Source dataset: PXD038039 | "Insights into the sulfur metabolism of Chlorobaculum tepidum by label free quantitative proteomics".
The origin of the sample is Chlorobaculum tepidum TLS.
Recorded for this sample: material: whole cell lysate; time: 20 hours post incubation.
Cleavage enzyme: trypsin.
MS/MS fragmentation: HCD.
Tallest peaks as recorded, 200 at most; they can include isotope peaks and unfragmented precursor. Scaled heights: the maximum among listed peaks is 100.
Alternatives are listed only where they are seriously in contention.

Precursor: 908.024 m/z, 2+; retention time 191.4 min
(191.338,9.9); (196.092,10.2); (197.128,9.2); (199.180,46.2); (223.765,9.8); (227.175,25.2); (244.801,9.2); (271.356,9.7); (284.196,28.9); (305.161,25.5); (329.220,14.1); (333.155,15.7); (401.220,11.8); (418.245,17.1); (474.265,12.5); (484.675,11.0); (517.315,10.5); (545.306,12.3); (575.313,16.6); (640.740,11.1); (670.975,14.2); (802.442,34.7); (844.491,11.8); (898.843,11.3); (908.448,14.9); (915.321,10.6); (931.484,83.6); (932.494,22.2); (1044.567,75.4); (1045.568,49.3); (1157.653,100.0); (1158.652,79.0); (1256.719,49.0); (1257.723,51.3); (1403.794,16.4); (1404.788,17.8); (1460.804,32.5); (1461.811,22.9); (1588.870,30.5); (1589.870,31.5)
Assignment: LLGAGFVLIENLTALDR [0.99]
Modifications: none | Chemical formula: C83H139N21O24 | Matched intensity: 78% | Cleavages seen: 11 of 16 | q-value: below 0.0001 | From protein: Cyclase family protein (CT2269, Q8KA98) | Position in protein: 166-182 | Taxon: Chlorobaculum tepidum | Precursor neutral mass: 1814.033 Da
Fragment matches: 474.265 -> y4 | 575.313 -> y5 | 802.442 -> y7 | 931.484 -> y8 | 1044.567 -> y9 | 1157.653 -> y10 | 1256.719 -> y11 | 1403.794 -> y12 | 1460.804 -> y13 | 1588.870 -> y15 | 227.175 -> b2 | 284.196 -> b3 | 199.180 -> a2 | 333.155 -> int(GAGF) | 932.494 -> y8 13C | 1045.568 -> y9 13C | 1158.652 -> y10 13C | 1257.723 -> y11 13C | 1404.788 -> y12 13C | 1461.811 -> y13 13C | 1589.870 -> y15 13C